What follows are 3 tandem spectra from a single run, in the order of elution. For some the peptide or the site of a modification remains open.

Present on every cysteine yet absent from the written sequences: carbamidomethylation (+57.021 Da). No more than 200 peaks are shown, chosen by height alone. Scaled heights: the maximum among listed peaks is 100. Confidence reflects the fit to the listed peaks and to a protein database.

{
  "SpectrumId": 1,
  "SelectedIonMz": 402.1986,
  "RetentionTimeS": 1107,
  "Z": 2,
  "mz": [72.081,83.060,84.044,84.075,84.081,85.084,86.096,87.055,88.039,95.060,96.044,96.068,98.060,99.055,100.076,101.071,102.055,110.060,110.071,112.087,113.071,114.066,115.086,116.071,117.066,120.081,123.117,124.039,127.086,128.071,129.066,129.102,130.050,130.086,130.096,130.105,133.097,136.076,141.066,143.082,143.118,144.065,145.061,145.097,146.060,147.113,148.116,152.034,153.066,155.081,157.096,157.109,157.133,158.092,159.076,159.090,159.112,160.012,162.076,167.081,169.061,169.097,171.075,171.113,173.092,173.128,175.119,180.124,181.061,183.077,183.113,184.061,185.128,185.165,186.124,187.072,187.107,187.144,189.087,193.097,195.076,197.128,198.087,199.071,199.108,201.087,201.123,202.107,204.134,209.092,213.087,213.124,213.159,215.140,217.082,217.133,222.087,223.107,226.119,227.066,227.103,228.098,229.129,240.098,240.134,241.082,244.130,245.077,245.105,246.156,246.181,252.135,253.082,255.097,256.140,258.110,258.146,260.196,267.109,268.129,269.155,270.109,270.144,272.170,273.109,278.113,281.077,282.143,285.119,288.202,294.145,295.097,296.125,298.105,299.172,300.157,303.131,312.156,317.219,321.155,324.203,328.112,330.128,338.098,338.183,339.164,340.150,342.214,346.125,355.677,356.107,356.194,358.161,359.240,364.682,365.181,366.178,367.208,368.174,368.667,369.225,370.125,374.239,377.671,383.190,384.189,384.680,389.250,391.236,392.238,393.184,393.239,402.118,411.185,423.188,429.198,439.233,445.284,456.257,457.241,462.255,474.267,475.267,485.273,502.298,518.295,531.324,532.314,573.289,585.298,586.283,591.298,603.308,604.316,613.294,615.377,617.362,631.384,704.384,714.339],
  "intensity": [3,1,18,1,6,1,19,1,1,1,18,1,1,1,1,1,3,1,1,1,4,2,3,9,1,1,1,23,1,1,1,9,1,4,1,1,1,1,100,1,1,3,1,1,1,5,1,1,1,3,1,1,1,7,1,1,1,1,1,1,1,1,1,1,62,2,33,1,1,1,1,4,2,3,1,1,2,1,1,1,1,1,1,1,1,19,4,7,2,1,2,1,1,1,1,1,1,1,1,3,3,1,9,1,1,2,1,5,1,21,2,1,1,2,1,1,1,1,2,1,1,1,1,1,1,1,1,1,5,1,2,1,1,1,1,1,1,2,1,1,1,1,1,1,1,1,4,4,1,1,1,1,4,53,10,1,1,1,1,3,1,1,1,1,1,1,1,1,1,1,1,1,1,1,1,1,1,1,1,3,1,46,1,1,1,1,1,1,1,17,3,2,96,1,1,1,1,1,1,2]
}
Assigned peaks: 175.119: y1 +R; 288.202: y2 +I; 359.240: y3 +A; 474.267: y4 +D; 603.308: y5 +E; 201.087: b2 +AE; 330.128: b3 +E; 157.109: y1-H2O; 158.092: y1-NH3; 342.214: y3-NH3; 456.257: y4-H2O; 457.241: y4-NH3; 585.298: y5-H2O; 586.283: y5-NH3; 714.339: y6-H2O; 183.077: b2-H2O; 173.092: a2; 157.133: int AI-CO; 159.076: int DA-CO; 185.128: int AI; 187.072: int DA; 217.082: int ED-CO; 227.066: int ED-H2O; 245.077: int ED; 300.157: int DAI; 429.198: int EDAI; 84.044: imm. E-H2O; 86.096: imm. L/I; 88.039: imm. D; 102.055: imm. E; 112.087: imm. R-NH3; 475.267: y4 iso1; 604.316: y5 iso1
First choice: AEEDAIR
Confidence: 55%

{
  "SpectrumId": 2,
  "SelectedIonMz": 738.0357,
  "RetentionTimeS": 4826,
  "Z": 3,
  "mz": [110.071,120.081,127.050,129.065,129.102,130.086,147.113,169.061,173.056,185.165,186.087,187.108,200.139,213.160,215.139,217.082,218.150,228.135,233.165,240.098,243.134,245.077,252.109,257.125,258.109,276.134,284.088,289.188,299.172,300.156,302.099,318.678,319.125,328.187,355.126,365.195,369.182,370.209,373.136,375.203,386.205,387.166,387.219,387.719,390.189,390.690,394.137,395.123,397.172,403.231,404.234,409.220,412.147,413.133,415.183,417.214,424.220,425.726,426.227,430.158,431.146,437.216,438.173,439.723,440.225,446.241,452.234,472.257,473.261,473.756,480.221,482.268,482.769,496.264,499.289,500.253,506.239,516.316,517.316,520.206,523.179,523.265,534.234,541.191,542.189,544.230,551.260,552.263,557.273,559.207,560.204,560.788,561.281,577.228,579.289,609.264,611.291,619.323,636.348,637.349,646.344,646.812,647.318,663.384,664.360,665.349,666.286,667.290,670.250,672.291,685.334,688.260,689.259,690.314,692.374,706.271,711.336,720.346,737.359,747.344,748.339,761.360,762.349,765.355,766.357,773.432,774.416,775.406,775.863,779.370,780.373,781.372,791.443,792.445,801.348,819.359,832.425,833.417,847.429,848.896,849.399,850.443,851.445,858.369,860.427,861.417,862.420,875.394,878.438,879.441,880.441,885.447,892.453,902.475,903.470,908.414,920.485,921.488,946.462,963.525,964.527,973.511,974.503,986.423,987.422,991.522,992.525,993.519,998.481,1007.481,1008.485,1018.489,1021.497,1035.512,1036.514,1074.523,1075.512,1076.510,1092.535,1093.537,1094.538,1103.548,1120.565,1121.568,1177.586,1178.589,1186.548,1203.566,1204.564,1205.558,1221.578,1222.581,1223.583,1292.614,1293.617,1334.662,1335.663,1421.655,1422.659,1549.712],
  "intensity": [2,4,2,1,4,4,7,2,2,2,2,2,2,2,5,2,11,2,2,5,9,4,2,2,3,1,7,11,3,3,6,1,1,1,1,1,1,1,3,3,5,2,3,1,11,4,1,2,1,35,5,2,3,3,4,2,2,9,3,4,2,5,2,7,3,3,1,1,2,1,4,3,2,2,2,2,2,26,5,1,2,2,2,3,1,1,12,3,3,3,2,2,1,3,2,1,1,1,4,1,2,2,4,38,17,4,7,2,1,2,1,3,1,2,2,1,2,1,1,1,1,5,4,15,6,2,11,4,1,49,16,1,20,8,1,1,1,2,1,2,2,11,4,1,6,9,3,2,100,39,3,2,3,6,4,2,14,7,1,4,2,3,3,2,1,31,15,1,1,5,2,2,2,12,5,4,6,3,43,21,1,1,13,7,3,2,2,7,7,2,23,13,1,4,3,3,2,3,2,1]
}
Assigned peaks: no ion series assigned
First choice: no reliable match
Some peaks fit a peptide that may have been co-isolated: LGEHNIDVLEGNEQFINAAK [z=3] - 147.113: y1; 218.150: y2; 289.188: y3; 300.156: b3; 403.231: y4; 437.216: b4; 516.316: y5; 551.260: b5; 663.384: y6; 779.370: b7; 791.443: y7; 878.438: b8; 920.485: y8; 991.522: b9; 1120.565: b10; 1177.586: b11

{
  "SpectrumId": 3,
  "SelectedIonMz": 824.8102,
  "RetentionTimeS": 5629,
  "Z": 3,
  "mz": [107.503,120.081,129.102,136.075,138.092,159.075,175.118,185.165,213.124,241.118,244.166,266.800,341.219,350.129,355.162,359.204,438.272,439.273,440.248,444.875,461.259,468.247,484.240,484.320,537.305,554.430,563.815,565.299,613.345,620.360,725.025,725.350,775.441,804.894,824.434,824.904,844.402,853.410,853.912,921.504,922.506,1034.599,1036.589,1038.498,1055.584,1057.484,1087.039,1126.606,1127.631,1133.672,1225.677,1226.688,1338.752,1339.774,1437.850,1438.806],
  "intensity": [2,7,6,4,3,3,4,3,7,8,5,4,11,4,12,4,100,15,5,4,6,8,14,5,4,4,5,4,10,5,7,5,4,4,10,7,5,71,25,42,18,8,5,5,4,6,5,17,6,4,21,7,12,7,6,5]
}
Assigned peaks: no ion series assigned
First choice: no peptide assigned
Some peaks fit a peptide that may have been co-isolated: VAVNSLLKDEGVLVIPTVADPPPK [z=3] - 244.166: y2; 341.219: y3; 438.272: y4; 921.504: y9; 1126.606: b11; 1225.677: b12

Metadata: The sample analysed here came from Lathyrus oleraceus. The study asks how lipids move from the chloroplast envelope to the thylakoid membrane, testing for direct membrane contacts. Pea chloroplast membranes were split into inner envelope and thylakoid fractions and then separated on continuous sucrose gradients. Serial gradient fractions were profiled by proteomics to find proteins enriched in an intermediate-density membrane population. Sample conditions: material: chloroplast membrane fraction; extract: sucrose gradient membrane fraction, in-gel tryptic digest. The proteins were cleaved with trypsin. Which instrument? Orbitrap Eclipse.